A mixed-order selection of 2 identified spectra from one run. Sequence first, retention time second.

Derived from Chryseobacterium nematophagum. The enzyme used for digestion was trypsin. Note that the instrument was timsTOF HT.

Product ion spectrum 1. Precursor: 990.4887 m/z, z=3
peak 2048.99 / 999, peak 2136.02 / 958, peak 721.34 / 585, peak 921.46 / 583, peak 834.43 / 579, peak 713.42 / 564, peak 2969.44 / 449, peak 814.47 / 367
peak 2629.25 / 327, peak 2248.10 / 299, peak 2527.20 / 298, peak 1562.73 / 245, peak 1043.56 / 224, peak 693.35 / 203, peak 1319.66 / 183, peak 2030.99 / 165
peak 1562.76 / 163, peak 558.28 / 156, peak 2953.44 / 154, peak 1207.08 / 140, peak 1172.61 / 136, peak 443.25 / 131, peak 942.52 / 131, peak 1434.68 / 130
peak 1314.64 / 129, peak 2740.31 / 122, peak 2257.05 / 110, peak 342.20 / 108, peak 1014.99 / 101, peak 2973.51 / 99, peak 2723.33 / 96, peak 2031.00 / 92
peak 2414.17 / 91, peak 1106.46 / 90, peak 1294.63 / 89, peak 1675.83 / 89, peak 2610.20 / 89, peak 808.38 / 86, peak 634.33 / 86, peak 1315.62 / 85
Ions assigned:
y6: 713.42
y7: 814.47
y8: 942.52
y9: 1043.56
y10: 1172.61
y11: 1319.66
y12: 1434.68
y13: 1562.73
y14: 1675.83
y17: 2048.99
y18: 2136.02
y21: 2527.20
y22 2+: 1314.64
b3: 342.20
b4: 443.25
b5: 558.28
b6: 721.34
b7: 834.43
b8: 921.46
b11: 1294.63
b19: 2257.05
y17-H2O: 2030.99
y23-H2O: 2723.33
a6: 693.35
precursor: 2969.44
Sequences that fit:
  DILTDYLSPEFIQDM[Oxidation]Q[Deamidated]TQTPEQIVK (confidence 0.99)
Recorded at 60.5 min

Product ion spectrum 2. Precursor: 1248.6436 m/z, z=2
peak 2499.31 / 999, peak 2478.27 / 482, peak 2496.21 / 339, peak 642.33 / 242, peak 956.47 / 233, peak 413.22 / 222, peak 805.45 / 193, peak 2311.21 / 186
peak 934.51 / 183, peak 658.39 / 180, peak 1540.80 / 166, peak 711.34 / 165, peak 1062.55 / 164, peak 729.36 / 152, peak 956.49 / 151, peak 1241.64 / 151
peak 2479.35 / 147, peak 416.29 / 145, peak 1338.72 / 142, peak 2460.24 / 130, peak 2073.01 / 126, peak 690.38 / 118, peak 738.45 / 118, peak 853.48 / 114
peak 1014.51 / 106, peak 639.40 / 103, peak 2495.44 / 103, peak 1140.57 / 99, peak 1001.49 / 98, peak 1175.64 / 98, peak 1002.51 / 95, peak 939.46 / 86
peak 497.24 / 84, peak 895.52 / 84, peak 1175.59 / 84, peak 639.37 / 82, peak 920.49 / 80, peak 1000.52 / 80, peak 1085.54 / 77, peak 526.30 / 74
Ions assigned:
y4: 416.29
y6: 658.39
y8: 934.51
y11: 1338.72
y13: 1540.80
y20: 2311.21
b4: 413.22
b6: 642.33
b7: 729.36
b9: 956.49
b5-NH3: 497.24
b9-NH3: 939.46
b11-H2O: 1140.57
Sequences that fit:
  ANQVTQSNITTYLQQ[Deamidated]FQNLGVK (confidence 0.95)
Recorded at 59.3 min